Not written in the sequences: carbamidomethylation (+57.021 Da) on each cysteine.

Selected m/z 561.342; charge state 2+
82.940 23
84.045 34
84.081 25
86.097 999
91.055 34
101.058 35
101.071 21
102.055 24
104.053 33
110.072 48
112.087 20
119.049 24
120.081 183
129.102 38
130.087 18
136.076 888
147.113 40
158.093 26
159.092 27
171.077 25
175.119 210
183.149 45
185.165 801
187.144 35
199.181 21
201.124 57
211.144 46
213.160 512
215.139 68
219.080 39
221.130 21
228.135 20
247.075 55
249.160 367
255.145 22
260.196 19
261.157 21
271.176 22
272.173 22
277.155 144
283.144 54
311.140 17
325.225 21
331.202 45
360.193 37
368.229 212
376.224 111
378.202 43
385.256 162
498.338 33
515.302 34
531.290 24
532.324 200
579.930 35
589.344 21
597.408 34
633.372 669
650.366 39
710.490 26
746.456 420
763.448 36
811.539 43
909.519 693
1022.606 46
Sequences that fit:
  VLYITFPIR (confidence 0.99)
Modifications: none
Chemical formula: C56H88N12O12
Calculated mass: 1120.6645 Da
Explained intensity: 86%
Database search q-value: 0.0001
Order not fixed by the main ion series: P7-I8
Identified fragments:
y1+: 175.119
y3+: 385.256
y4+: 532.324
y5+: 633.372
y6+: 746.456
y7+: 909.519
y8+: 1022.606
b2+: 213.160
b3+: 376.224
y1-NH3+: 158.093
y2-NH3+: 271.176
y3-NH3+: 368.229
y4-NH3+: 515.302
a2+: 185.165
internal PI-CO: 183.149
internal IT-CO: 187.144
internal PI: 211.144
internal IT: 215.139
internal LY-CO: 249.160
internal LY: 277.155
internal YIT-H2O: 360.193
internal YIT: 378.202
L/I immonium: 86.097
R-NH3 immonium: 112.087
F immonium: 120.081
Y immonium: 136.076

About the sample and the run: Apparently 1 µg total protein injected on a Q Exactive with a 12 cm column at room temperature; acetic acid may have been used in extraction. The digesting enzyme was trypsin. Fragmentation method: HCD.